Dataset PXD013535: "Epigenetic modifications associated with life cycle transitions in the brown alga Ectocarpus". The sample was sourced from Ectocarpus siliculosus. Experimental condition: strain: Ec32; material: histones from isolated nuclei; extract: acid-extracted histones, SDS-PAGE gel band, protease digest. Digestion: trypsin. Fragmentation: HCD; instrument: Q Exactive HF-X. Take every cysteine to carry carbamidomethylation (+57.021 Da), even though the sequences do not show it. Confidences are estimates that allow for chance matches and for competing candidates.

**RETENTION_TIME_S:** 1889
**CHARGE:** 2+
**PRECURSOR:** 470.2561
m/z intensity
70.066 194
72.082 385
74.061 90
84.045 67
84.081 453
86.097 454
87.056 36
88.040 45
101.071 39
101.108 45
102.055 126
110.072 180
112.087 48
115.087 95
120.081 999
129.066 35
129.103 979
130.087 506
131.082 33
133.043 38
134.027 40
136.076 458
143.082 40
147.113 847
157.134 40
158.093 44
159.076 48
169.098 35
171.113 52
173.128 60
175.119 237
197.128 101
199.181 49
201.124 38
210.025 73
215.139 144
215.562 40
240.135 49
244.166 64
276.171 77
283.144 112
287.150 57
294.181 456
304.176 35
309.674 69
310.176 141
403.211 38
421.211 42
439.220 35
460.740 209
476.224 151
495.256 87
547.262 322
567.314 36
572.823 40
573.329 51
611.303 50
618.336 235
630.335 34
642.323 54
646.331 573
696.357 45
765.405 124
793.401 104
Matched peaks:
147.113: y1
294.181: y2
304.176: b2
476.224: b4
547.262: b5
646.331: b6
793.401: b7
129.103: y1-H2O
130.087: y1-NH3
276.171: y2-H2O
287.150: b2-NH3
618.336: a6
765.405: a7
171.113: internal AV
72.082: immonium V
84.081: immonium K-NH3
88.040: immonium D
101.108: immonium K
112.087: immonium R-NH3
120.081: immonium F
Top hit: FRGDAVFK
Confidence: 0.98
Molecular formula: C44H66N12O11 | Precursor error: +0.3 ppm | Matched intensity: 62% | Backbone bonds with an ion: 5 of 7 | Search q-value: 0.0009 | From protein: Uncharacterized protein (Esi_0115_0034, D7FHY2) | Protein's organism: Ectocarpus siliculosus | Measured neutral mass: 938.498 Da